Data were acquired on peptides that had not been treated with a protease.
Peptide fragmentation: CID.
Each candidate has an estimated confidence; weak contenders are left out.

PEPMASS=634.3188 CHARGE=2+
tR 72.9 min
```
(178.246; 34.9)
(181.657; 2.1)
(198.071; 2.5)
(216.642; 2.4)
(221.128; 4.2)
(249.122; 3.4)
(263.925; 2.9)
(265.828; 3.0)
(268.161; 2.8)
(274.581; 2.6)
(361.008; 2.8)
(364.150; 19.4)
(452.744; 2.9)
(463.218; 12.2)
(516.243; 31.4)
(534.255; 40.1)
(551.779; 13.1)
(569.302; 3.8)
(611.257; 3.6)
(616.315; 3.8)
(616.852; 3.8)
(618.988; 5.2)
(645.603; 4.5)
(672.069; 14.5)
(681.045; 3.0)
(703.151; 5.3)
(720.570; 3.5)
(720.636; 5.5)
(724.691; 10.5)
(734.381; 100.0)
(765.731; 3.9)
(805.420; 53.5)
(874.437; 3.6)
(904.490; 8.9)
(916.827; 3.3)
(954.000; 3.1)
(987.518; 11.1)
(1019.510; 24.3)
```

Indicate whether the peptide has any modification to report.
No, nothing to report.

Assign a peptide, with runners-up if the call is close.
TFDVAPSRLDF
Est. probability: 99%

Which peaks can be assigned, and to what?
y6 at 734.381 | y7 at 805.420 | y8 at 904.490 | y8++ at 452.744 | y9 at 1019.510 | b2 at 249.122 | b3 at 364.150 | b4 at 463.218 | b5 at 534.255 | b8 at 874.437 | b9 at 987.518 | b10++ at 551.779 | b5-H2O at 516.243 | a2 at 221.128 | int(PSRLD) at 569.302